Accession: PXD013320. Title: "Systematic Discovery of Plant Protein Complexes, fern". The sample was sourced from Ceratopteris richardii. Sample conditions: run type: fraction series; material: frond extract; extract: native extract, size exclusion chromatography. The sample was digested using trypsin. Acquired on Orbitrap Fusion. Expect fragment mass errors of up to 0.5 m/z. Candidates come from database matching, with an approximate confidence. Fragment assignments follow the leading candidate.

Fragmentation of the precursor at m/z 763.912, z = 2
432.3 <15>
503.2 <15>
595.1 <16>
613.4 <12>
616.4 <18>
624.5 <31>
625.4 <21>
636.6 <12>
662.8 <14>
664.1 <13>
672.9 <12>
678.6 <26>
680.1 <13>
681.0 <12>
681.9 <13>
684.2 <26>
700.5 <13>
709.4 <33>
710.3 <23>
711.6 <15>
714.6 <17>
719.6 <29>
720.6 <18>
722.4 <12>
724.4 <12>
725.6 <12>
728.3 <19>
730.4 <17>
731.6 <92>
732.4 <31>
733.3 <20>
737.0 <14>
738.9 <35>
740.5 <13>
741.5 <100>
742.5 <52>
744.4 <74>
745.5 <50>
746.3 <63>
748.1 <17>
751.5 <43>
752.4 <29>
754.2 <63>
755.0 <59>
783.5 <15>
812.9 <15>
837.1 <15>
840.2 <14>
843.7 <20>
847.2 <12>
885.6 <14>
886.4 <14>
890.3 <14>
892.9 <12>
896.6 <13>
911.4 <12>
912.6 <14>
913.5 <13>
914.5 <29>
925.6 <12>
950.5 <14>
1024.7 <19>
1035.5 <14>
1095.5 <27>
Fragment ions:
- y3 +QER, 432.3
- y4 +A, 503.2
- y5 +L, 616.4
- y6 +Q, 744.4
- y8 +AV, 914.5
- y12 2+, 664.1
- b6, 613.4
- b7 +A, 684.2
- b8 +V, 783.5
- b9 +Q, 911.4
- b10 +L, 1024.7
- b11 +A, 1095.5
Peptide: EALEAVAVQLAQER - high
Modifications: none; Theoretical neutral mass: 1525.8100 Da; Cleavages seen: 7 of 13; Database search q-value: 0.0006; Protein match: Uncharacterized protein (KP509_07G008500, A0A8T2U9P8); Protein positions: 236-249; Protein's organism: Ceratopteris richardii